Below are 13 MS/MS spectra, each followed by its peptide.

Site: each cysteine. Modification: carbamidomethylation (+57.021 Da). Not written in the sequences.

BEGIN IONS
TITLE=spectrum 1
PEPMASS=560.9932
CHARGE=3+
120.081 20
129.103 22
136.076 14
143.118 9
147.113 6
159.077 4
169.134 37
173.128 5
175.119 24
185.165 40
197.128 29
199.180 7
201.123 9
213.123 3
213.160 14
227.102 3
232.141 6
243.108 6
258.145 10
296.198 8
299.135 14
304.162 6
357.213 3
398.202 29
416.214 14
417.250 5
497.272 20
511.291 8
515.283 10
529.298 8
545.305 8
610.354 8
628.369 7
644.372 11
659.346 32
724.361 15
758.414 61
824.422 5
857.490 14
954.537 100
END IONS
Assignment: VISATGVVPVVNQIER 99%
Chemical formula: C74H129N21O23
Calculated mass: 1679.9570 Da
Intensity explained: 68%
Bond coverage: 11 of 15
Matched peaks: 159.077 SA internal; 169.134 VP-CO internal; 173.128 IS-CO internal; 175.119 y1; 185.165 a2; 197.128 VP internal; 201.123 IS internal; 213.160 b2; 243.108 NQ internal; 258.145 TGV internal; 296.198 VVP internal; 304.162 y2; 357.213 TGVV internal; 417.250 y3; 511.291 b6-H2O; 529.298 b6; 545.305 y4; 610.354 b7-H2O; 628.369 b7; 659.346 y5; 758.414 y6; 857.490 y7; 954.537 y8

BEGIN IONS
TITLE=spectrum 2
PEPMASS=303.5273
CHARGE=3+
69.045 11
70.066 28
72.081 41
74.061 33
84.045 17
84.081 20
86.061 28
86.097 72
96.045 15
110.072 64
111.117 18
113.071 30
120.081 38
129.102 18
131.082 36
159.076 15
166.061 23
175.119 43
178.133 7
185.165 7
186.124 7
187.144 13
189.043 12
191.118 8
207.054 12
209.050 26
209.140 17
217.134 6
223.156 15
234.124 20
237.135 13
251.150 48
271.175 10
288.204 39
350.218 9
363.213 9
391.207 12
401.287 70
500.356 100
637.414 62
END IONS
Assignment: GTLHVLIR 99%
Chemical formula: C41H73N13O10
Calculated mass: 907.5603 Da
Intensity explained: 65%
Bond coverage: 6 of 7
Matched peaks: 72.081 immonium V; 74.061 immonium T; 86.097 immonium L/I; 110.072 immonium H; 131.082 a2; 159.076 b2; 175.119 y1; 209.140 HV-CO internal; 223.156 LH-CO internal; 237.135 HV internal; 251.150 LH internal; 271.175 y2-NH3; 288.204 y2; 350.218 LHV internal; 391.207 b4-H2O; 401.287 y3; 500.356 y4; 637.414 y5

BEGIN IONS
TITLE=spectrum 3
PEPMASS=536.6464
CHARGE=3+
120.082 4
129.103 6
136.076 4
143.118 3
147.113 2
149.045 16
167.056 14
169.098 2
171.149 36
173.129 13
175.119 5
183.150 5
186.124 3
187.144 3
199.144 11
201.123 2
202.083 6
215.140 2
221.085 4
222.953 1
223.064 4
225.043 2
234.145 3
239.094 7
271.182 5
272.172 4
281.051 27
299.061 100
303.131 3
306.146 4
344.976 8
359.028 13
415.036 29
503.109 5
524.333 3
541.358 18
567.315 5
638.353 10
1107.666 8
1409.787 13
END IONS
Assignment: VVSNTPLGLADIRPR 90%
Chemical formula: C70H122N22O21
Calculated mass: 1606.9155 Da
Intensity explained: 27%
Bond coverage: 5 of 14
Matched peaks: 171.149 a2; 175.119 y1; 199.144 b2; 271.182 y4++; 272.172 y2; 303.131 SNT internal; 524.333 y4-NH3; 541.358 y4; 567.315 PLGLAD internal; 1107.666 y10; 1409.787 y13

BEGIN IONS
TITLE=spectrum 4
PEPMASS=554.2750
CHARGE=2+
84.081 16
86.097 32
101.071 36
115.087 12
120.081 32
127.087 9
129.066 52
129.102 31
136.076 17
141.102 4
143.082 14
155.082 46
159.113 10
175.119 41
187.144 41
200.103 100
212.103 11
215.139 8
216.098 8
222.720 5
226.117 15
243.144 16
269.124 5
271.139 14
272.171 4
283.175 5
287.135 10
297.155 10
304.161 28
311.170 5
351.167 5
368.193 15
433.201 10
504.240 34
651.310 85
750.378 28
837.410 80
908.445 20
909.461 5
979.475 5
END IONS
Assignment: GAAASVFAEER 99%
Chemical formula: C47H74N14O17
Calculated mass: 1106.5356 Da
Intensity explained: 67%
Bond coverage: 9 of 10
Matched peaks: 101.071 a2; 115.087 AA-CO internal; 120.081 immonium F; 129.066 b2; 143.082 AA internal; 175.119 y1; 200.103 b3; 243.144 a4; 271.139 b4; 287.135 y2-NH3; 304.161 y2; 433.201 y3; 504.240 y4; 651.310 y5; 750.378 y6; 837.410 y7; 908.445 y8; 979.475 y9

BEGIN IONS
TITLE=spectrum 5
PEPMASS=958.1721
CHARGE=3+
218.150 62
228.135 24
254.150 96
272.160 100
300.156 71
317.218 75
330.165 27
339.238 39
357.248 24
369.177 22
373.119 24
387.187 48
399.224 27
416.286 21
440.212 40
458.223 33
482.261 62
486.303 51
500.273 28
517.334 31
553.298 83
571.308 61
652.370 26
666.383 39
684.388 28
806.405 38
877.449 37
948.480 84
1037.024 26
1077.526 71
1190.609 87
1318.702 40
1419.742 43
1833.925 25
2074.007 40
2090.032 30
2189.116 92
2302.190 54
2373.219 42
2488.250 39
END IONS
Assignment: IGTLDALVQQADDLTKLEAACETVVAK 99%
Chemical formula: C123H210N32O44S
Calculated mass: 2871.4899 Da
Intensity explained: 83%
Bond coverage: 18 of 26
Matched peaks: 218.150 y2; 228.135 VQ internal; 254.150 b3-H2O; 272.160 b3; 300.156 LDA internal; 317.218 y3; 330.165 TLD internal; 387.187 GTLD internal; 399.224 DALV internal; 416.286 y4; 482.261 b5-H2O; 500.273 b5; 517.334 y5; 553.298 b6-H2O; 571.308 b6; 666.383 b7-H2O; 684.388 b7; 806.405 y7; 877.449 y8; 948.480 y9; 1077.526 y10; 1190.609 y11; 1318.702 y12; 1419.742 y13; 1833.925 y17; 2090.032 y19; 2189.116 y20; 2302.190 y21; 2373.219 y22; 2488.250 y23

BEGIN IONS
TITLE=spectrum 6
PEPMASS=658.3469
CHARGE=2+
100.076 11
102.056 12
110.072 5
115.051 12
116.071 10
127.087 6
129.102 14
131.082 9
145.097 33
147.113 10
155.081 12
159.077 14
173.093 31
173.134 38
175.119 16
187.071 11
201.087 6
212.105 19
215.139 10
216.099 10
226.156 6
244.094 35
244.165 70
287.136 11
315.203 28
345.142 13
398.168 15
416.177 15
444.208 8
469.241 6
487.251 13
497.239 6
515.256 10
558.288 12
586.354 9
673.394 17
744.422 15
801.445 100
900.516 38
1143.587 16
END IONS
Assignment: ATGGEVGASSALAPK 99%
Chemical formula: C55H94N16O21
Calculated mass: 1314.6779 Da
Intensity explained: 79%
Bond coverage: 10 of 14
Species: Verticillium dahliae
Matched peaks: 102.056 immonium E; 115.051 GG internal; 129.102 y1-H2O; 131.082 TG-CO internal; 145.097 a2; 147.113 y1; 155.081 b2-H2O; 159.077 TG internal; 173.093 b2; 187.071 GE internal; 212.105 b3-H2O; 216.099 TGG internal; 226.156 y2-H2O; 244.094 GGE internal; 244.165 y2; 287.136 b4; 315.203 y3; 345.142 TGGE internal; 398.168 b5-H2O; 416.177 b5; 497.239 b6-H2O; 586.354 y6; 673.394 y7; 744.422 y8; 801.445 y9; 900.516 y10; 1143.587 y13

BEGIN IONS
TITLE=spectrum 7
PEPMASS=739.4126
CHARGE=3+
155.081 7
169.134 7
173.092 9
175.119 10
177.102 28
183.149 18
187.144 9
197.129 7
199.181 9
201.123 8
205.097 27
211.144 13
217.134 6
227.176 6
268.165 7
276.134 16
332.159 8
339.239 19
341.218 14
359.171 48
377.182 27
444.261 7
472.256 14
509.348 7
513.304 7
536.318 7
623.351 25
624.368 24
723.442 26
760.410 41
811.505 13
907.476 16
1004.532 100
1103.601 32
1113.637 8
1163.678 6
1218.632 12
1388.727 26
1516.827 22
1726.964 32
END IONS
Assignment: GFATIPLKGIDVPFHSTFLR 99%
Chemical formula: C106H162N26O26
Calculated mass: 2215.2154 Da
Intensity explained: 83%
Bond coverage: 14 of 19
Matched peaks: 155.081 AT-H2O internal; 169.134 VP-CO internal; 173.092 AT internal; 175.119 y1; 177.102 a2; 183.149 IP-CO internal; 197.129 VP internal; 205.097 b2; 211.144 IP internal; 276.134 b3; 339.239 PLK internal; 359.171 b4-H2O; 377.182 b4; 472.256 b5-H2O; 509.348 PLKGI internal; 536.318 y4; 623.351 y5; 624.368 PLKGID internal; 760.410 y6; 907.476 y7; 1004.532 y8; 1103.601 y9; 1113.637 b11; 1218.632 y10; 1388.727 y12; 1516.827 y13; 1726.964 y15

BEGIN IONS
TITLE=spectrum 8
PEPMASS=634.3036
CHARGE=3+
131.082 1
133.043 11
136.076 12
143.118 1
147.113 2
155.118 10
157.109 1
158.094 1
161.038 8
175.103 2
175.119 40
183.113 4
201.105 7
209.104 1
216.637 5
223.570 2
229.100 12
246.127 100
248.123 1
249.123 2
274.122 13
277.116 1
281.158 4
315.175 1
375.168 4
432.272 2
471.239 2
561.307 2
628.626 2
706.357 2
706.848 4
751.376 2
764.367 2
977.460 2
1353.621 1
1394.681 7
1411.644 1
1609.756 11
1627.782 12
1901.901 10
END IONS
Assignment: CLTDASRPYFEETRR 90%
Chemical formula: C80H125N25O27S
Calculated mass: 1899.8897 Da
Intensity explained: 75%
Bond coverage: 6 of 14
Species: Verticillium dahliae
Matched peaks: 133.043 a1; 136.076 immonium Y; 157.109 y1-H2O; 158.094 y1-NH3; 175.119 y1; 216.637 y3++; 246.127 a2; 249.123 FE-CO internal; 274.122 b2; 277.116 FE internal; 281.158 y4++; 315.175 ASR internal; 375.168 b3; 432.272 y3; 561.307 y4; 628.626 prec-NH3+++; 706.357 y11++; 1394.681 y11-NH3; 1609.756 y13-H2O; 1627.782 y13

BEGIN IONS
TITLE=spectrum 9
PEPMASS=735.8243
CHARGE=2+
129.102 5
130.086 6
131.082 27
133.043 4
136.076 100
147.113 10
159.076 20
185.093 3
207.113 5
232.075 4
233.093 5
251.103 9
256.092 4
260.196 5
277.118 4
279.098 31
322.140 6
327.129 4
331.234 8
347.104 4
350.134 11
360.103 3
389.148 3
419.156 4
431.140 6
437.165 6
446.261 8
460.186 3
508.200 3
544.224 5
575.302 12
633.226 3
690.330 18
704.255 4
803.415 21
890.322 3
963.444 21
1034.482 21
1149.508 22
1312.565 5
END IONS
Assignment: SAYDACLDEDAIK 99%
Chemical formula: C61H95N15O25S
Calculated mass: 1469.6344 Da
Intensity explained: 91%
Bond coverage: 11 of 12
Species: Verticillium dahliae
Matched peaks: 129.102 y1-H2O; 130.086 y1-NH3; 131.082 a2; 133.043 immonium C(cam); 136.076 immonium Y; 147.113 y1; 159.076 b2; 232.075 AC internal; 251.103 YD-CO internal; 260.196 y2; 279.098 YD internal; 322.140 b3; 331.234 y3; 347.104 DAC internal; 350.134 AYD internal; 360.103 DED internal; 389.148 CLD internal; 419.156 b4-H2O; 431.140 DEDA internal; 437.165 b4; 446.261 y4; 460.186 DACL internal; 508.200 b5; 575.302 y5; 690.330 y6; 803.415 y7; 963.444 y8; 1034.482 y9; 1149.508 y10; 1312.565 y11

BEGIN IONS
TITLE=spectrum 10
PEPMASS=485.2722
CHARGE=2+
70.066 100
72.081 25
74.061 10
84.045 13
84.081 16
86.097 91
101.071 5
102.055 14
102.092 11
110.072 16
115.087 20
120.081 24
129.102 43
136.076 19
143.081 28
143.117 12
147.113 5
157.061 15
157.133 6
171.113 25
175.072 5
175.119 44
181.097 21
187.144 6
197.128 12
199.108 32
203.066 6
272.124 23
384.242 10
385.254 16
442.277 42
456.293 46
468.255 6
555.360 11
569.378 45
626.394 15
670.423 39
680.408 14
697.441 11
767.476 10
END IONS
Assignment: SDPTIAPLR 99%
Chemical formula: C42H72N12O14
Calculated mass: 968.5291 Da
Intensity explained: 57%
Bond coverage: 6 of 8
Matched peaks: 70.066 immonium P; 74.061 immonium T; 86.097 immonium L/I; 171.113 PT-CO internal; 175.072 a2; 175.119 y1; 181.097 PT-H2O internal; 199.108 PT internal; 203.066 b2; 272.124 a3; 384.242 y7++; 385.254 y3; 456.293 y4; 569.378 y5; 670.423 y6; 767.476 y7

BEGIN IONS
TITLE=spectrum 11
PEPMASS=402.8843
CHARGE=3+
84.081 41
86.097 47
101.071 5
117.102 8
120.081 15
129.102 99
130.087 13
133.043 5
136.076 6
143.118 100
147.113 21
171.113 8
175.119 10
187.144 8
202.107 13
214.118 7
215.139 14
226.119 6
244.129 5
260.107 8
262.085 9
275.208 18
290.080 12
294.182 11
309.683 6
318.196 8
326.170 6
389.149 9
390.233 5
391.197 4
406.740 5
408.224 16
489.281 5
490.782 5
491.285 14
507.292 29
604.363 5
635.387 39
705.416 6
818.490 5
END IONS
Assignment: VCEITLTDKK 99%
Chemical formula: C51H91N13O18S
Calculated mass: 1205.6326 Da
Intensity explained: 45%
Bond coverage: 8 of 9
Matched peaks: 84.081 immonium K-NH3; 86.097 immonium L/I; 129.102 y1-H2O; 130.087 y1-NH3; 133.043 immonium C(cam); 147.113 y1; 260.107 b2; 275.208 y2; 389.149 b3; 390.233 y3; 491.285 y4; 604.363 y5; 705.416 y6; 818.490 y7

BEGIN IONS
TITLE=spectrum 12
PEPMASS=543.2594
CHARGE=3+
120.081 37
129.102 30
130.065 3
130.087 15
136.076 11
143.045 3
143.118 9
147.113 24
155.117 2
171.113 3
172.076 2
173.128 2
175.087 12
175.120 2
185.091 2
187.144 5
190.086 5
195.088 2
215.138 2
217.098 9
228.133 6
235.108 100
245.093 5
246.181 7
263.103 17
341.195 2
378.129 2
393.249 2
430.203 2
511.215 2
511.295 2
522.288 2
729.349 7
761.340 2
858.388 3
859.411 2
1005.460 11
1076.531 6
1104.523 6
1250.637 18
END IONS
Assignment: DFDPSSSRVDEFVK 90%
Chemical formula: C71H106N18O26
Calculated mass: 1626.7526 Da
Intensity explained: 69%
Bond coverage: 6 of 13
Species: Verticillium dahliae
Matched peaks: 120.081 immonium F; 129.102 y1-H2O; 130.087 y1-NH3; 147.113 y1; 185.091 PS internal; 235.108 a2; 245.093 b2-H2O; 246.181 y2; 263.103 b2; 378.129 b3; 393.249 y3; 522.288 y4; 1250.637 y11

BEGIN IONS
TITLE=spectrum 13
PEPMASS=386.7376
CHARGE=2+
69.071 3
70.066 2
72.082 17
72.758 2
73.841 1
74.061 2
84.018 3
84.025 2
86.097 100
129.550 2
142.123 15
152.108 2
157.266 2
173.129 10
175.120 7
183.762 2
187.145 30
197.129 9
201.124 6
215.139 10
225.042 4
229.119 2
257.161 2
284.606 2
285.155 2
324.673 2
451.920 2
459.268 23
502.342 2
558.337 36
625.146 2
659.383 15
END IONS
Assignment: ITVANVR 98%
Chemical formula: C33H61N11O10
Calculated mass: 771.4603 Da
Intensity explained: 85%
Bond coverage: 4 of 6
Species: Verticillium dahliae
Matched peaks: 72.082 immonium V; 74.061 immonium T; 86.097 immonium L/I; 173.129 TV-CO internal; 175.120 y1; 187.145 a2; 197.129 b2-H2O; 201.124 TV internal; 215.139 b2; 257.161 y2-NH3; 285.155 VAN internal; 459.268 y4; 558.337 y5; 659.383 y6

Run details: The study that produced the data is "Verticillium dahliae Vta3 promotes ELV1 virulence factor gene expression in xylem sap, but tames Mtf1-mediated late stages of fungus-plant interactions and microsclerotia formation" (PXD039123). Organism: Verticillium dahliae JR2. Proteolytic enzyme: trypsin. MS/MS acquired on Q Exactive HF. Where isotope peaks gave a fragment's charge, it was converted to its singly charged m/z.